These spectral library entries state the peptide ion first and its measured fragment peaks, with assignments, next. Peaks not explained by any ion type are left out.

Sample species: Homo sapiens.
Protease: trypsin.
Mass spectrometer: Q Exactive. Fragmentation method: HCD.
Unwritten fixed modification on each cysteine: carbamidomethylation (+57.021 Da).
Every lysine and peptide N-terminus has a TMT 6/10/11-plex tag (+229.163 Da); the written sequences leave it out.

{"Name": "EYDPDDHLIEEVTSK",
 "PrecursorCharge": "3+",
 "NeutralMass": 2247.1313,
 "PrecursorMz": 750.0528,
 "msms": {"136.076": [9.27, "Imm-Y"],"213.087": [9.66, "internal-DP"],"230.170": [92.48, "intact tag"],"359.213": [11.24, "b1"],"376.276": [58.59, "y1"],"463.308": [24.74, "y2"],"465.173": [10.56, "internal-PDDH"],"551.238": [53.42, "b7++"],"564.356": [39.01, "y3"],"607.779": [12.21, "b8++"],"609.309": [18.47, "a3"],"637.304": [88.96, "b3"],"663.423": [19.71, "y4"],"792.466": [21.17, "y5"],"849.385": [16.24, "b5"],"921.509": [30.27, "y6"],"964.408": [100.00, "b6"],"1034.598": [23.34, "y7"]}}
How sure: secure, 99%